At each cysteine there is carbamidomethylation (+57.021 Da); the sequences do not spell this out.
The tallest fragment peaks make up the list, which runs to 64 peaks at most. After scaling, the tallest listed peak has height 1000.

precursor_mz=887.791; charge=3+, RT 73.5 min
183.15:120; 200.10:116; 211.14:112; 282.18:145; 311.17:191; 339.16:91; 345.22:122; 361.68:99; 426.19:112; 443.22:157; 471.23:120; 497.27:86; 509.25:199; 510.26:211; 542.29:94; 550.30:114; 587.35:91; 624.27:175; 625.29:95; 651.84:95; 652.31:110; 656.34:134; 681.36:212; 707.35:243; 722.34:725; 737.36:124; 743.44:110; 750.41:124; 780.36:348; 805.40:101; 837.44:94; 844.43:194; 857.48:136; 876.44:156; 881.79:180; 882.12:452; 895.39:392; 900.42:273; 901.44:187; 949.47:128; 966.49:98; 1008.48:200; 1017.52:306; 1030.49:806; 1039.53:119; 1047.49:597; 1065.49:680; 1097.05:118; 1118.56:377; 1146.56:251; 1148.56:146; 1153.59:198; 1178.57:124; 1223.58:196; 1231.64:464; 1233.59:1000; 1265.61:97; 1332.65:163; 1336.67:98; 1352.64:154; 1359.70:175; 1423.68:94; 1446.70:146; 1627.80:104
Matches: none found
Precursor neutral mass: 2660.351 Da

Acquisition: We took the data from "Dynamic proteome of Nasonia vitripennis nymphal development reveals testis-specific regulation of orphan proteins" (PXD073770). Biological source: Nasonia vitripennis. The digesting enzyme was trypsin. The spectra were recorded on Q Exactive HF.